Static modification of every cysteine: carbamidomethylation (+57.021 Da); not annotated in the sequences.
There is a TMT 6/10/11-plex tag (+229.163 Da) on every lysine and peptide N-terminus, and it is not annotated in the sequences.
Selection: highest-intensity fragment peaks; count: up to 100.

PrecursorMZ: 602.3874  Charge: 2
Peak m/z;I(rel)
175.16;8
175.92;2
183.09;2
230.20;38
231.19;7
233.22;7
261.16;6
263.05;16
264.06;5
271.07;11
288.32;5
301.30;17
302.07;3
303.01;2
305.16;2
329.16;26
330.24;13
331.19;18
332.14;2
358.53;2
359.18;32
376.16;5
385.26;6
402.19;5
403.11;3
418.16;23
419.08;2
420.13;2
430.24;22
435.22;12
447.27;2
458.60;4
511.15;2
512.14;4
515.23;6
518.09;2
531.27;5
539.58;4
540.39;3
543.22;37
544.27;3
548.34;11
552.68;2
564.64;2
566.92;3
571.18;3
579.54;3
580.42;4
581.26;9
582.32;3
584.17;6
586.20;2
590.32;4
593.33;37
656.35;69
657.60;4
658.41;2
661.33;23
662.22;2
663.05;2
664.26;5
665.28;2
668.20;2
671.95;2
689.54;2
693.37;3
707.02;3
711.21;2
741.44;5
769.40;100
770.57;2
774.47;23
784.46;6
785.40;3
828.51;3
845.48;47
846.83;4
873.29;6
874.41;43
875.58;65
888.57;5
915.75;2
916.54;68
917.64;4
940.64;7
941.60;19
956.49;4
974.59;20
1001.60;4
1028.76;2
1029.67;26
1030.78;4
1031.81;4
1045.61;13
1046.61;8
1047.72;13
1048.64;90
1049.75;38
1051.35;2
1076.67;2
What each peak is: {"y1 +R": 175.16, "y3 +FL": 435.22, "y4 +I": 548.34, "y5 +L": 661.33, "y6 +I": 774.47, "y7 +A": 845.48, "b1 +E": 359.18, "b2 +A": 430.24, "b3 +I": 543.22, "b4 +L": 656.35, "b5 +I": 769.40, "b6 +F": 916.54, "b7 +L": 1029.67, "y2-NH3": 271.07, "y3-NH3": 418.16, "y4-NH3": 531.27, "y7-NH3": 828.51, "a1": 331.19, "a2": 402.19, "a3": 515.23, "a5": 741.44, "a7": 1001.60, "precursor-H2O^2": 593.33, "y3-NH3 isotope": 419.08, "b3 isotope": 544.27, "y5 isotope": 662.22, "b5 isotope": 770.57, "b6 isotope": 917.64, "b7 isotope": 1030.78}
Peptide candidates:
1. EAILIFLR	confident
Calculated mass: 1202.7590 Da; Precursor error: +1.0 ppm; Matched intensity: 50%; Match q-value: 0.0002; Protein match: HECT E3 ubiquitin ligase (PAPYR_1323, A0ABQ8UTH5); Protein positions: 1694-1701; Species: Paratrimastix pyriformis; Order taken from the database: none

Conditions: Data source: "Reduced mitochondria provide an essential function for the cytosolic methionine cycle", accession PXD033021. The specimen is from Paratrimastix pyriformis. Sample details: material: cells; tmt channels: differential centrifugation subcellular fractions (LOPIT). The protease here was trypsin. Recorded with CID fragmentation (instrument: Orbitrap Fusion). The fragment scans are low resolution (about ±0.5 m/z).